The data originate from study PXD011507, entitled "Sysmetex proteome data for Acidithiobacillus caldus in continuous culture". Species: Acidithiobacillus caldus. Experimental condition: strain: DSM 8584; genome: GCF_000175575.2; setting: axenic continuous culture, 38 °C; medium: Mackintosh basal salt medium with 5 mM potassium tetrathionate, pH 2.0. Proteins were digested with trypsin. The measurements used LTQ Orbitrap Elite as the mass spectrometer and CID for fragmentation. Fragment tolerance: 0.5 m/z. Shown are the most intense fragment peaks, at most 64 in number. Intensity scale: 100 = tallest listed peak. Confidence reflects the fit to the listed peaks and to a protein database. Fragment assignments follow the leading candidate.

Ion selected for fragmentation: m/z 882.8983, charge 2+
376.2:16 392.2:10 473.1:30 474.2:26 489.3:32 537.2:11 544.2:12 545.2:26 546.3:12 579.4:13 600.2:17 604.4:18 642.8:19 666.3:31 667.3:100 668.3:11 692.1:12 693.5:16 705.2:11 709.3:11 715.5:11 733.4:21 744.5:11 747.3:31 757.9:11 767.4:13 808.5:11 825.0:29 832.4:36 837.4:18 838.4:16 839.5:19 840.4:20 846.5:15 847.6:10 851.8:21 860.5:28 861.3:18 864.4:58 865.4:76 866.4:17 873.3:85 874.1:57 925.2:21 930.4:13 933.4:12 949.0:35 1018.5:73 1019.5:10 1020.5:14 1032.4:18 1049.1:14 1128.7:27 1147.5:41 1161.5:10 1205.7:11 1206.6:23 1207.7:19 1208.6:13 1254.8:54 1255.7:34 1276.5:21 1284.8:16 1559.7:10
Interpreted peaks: 376.2 [y4], 489.3 [y5], 604.4 [y6], 733.4 [y7], 832.4 [y8], 1018.5 [y9], 1147.5 [y10], 642.8 [y11 2+], 693.5 [y12 2+], 757.9 [y13 2+], 747.3 [b6], 933.4 [b7], 1032.4 [b8], 1161.5 [b9], 1276.5 [b10], 767.4 [b13 2+], 600.2 [b5-H2O], 1019.5 [y9 isotope]
Interpretation: YSETHEWVEDLGSGR (0.99)
Mods: none; Calculated monoisotopic mass: 1763.7751 Da; Precursor error: +3.9 ppm; Bond coverage: 11 of 14; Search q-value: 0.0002; From protein: Glycine cleavage system H protein (gcvH, A0A1E7YV92); Species: Acidithiobacillus caldus; Order not fixed by the main ion series: Y1-S2, G12-S13, G14-R15